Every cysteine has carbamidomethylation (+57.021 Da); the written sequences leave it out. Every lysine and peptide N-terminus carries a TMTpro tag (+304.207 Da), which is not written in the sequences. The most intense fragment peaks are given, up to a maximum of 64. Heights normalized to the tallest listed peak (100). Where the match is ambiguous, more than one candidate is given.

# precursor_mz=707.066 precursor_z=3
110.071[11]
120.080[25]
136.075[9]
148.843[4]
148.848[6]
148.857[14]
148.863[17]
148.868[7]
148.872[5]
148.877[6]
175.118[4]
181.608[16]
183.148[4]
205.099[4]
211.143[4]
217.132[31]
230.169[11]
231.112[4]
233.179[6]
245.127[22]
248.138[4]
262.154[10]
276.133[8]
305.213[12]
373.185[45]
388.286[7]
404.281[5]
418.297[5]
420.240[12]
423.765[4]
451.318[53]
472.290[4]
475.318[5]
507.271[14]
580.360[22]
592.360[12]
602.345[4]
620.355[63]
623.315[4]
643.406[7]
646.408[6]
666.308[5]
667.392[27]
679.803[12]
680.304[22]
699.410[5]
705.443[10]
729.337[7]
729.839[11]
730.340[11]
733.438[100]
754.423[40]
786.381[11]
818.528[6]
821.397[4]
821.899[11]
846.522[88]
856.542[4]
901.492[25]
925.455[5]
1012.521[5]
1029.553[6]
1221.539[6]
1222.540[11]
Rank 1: DSLILPFQFSSEK
Certainty: confident
PTMs: only the fixed ones
Matched intensity: 68%
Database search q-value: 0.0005
Protein match: Elongator complex protein 5 (ELP5, Q8TE02)
Residues: 251-263
Neutral mass: 2118.176 Da
Residues whose order the peaks leave open: P6-F7
Explained peaks:
110.071[11] = ?
120.080[25] = immonium F
136.075[9] = ?
148.843[4] = ?
148.848[6] = ?
148.857[14] = ?
148.863[17] = ?
148.868[7] = ?
148.872[5] = ?
148.877[6] = ?
175.118[4] = ?
181.608[16] = ?
183.148[4] = int. LP-CO
205.099[4] = ?
211.143[4] = int. LP
217.132[31] = int. PF-CO
230.169[11] = ?
231.112[4] = ?
233.179[6] = ?
245.127[22] = int. PF
248.138[4] = int. FQ-CO
262.154[10] = ?
276.133[8] = int. FQ
305.213[12] = whole tag
373.185[45] = int. PFQ
388.286[7] = ?
404.281[5] = ?
418.297[5] = ?
420.240[12] = b1
423.765[4] = ?
451.318[53] = y1
472.290[4] = ?
475.318[5] = ?
507.271[14] = b2
580.360[22] = y2
592.360[12] = a3
602.345[4] = b3-H2O
620.355[63] = b3
623.315[4] = ?
643.406[7] = ?
646.408[6] = ?
666.308[5] = ?
667.392[27] = y3
679.803[12] = ?
680.304[22] = ?
699.410[5] = ?
705.443[10] = a4
729.337[7] = ?
729.839[11] = ?
730.340[11] = ?
733.438[100] = b4
754.423[40] = y4
786.381[11] = ?
818.528[6] = a5
821.397[4] = ?
821.899[11] = ?
846.522[88] = b5
856.542[4] = ?
901.492[25] = y5
925.455[5] = ?
1012.521[5] = y6-NH3
1029.553[6] = y6
1221.539[6] = ?
1222.540[11] = ?

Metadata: The biological source of the sample is Homo sapiens. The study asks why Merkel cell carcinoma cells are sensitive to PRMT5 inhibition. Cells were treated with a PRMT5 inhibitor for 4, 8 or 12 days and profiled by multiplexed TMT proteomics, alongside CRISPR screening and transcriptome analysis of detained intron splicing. Conditions of this sample: material: Merkel cell carcinoma cells. The digest was prepared with trypsin. Precursors were fragmented using HCD; instrument: Orbitrap Eclipse.